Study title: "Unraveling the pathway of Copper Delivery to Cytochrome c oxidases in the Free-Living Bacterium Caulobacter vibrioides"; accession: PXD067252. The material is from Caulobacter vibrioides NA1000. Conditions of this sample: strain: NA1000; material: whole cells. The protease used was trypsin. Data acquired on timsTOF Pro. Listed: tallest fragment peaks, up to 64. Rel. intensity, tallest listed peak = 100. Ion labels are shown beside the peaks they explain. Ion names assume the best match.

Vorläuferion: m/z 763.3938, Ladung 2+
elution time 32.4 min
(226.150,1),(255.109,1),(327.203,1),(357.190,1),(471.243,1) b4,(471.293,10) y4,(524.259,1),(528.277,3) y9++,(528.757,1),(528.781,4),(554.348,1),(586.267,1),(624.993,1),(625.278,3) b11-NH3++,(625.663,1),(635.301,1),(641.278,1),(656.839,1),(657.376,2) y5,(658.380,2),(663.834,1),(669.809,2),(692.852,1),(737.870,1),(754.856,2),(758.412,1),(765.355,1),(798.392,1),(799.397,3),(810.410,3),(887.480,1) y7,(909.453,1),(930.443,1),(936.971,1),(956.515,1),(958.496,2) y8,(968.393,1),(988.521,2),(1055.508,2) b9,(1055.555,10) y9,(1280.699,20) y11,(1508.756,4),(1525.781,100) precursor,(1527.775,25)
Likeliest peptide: NMPKPATEWPNLK, probability 99%
Chemical formula: C69H108N18O19S
Error: -1.9 ppm
Explained intensity: 67%
Cleavages seen: 6 of 12
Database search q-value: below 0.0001
Taxon: Caulobacter vibrioides
Measured neutral mass: 1524.773 Da